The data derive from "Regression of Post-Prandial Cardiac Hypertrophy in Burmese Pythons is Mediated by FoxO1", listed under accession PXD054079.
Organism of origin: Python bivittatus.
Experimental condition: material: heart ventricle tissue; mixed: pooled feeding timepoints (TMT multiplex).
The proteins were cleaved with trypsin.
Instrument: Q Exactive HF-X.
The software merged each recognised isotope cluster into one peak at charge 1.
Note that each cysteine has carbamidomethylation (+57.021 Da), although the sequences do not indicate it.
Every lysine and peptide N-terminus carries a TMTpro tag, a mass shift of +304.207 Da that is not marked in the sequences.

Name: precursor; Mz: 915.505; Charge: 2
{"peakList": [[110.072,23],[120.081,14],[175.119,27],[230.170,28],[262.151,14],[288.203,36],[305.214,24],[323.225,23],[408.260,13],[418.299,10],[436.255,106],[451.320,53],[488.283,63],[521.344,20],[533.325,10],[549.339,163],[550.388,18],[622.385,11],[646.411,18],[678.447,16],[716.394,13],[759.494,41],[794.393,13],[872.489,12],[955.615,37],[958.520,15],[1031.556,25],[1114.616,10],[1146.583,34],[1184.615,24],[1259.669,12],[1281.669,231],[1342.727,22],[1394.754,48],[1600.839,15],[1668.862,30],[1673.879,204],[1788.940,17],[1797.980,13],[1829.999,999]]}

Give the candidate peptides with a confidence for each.
MLPPEIELDAELR - high, 99%

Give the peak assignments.
y1: 175.119
y2: 288.203
intact tag: 305.214
a1: 408.260
b1: 436.255
y4: 488.283
a2: 521.344
b2: 549.339
y6: 716.394
b5: 872.489
y8: 958.520
b7: 1114.616
y10: 1184.615
y11: 1281.669
b9: 1342.727
y12: 1394.754
p: 1829.999

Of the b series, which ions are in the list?
b1, b2, b5, b7 and b9.

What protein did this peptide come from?
Titin (TTN, A0A9F5I8Y1), residues 21149 to 21161.